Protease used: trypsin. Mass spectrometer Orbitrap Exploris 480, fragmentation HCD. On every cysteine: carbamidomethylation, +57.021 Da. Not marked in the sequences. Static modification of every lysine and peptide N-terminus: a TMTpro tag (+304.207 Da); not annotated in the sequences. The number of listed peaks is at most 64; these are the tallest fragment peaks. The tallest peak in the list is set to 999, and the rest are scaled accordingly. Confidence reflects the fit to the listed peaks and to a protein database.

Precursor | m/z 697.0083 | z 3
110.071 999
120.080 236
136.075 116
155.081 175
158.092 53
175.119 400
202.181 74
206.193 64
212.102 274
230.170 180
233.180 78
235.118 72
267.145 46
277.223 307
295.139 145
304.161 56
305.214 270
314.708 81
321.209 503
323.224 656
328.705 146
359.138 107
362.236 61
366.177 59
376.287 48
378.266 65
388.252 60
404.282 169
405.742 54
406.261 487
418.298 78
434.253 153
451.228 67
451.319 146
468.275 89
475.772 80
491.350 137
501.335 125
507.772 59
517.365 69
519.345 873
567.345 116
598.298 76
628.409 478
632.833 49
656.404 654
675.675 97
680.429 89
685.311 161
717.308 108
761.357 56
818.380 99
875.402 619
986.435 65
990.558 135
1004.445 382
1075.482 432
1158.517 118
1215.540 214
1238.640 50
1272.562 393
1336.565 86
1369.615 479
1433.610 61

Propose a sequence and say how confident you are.
TLHPGGM(+15.99)AEGGYFFER (confidence 99%)

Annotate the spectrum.
y1 at 175.119 | y2 at 304.161 | y3 at 451.228 | y4 at 598.298 | y5 at 761.357 | y6 at 818.380 | y7 at 875.402 | y8 at 1004.445 | y9 at 1075.482 | y12 at 1336.565 | y13 at 1433.610 | y13++ at 717.308 | b1 at 406.261 | b2 at 519.345 | b3 at 656.404 | b3++ at 328.705 | b5++ at 405.742 | b6++ at 434.253 | b7++ at 507.772 | y1-NH3 at 158.092 | y8-H2O at 986.435 | y10-CH4SO at 1158.517 | y11-CH4SO at 1215.540 | y12-CH4SO at 1272.562 | y13-CH4SO at 1369.615 | y13-CH4SO++ at 685.311 | b2-H2O at 501.335 | a1 at 378.266 | a2 at 491.350 | a3 at 628.409 | precursor-CH4SO+++ at 675.675 | int(PG) at 155.081 | int(PGG) at 212.102 | int(HP) at 235.118 | int(PGGM(+15.99)) at 359.138 | imm H at 110.071 | imm F at 120.080 | imm Y at 136.075 | intact tag at 305.214

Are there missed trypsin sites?
Missed sites: 0.

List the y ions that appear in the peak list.
y1, y2, y3, y4, y5, y6, y7, y8, y9, y12 and y13.

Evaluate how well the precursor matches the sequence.
A theoretical m/z of 697.0093 puts the error at -1.4 ppm.

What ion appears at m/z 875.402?
For m/z 875.402, the assignment is y7: the last 7 residues (GGYFFER), charge 1+.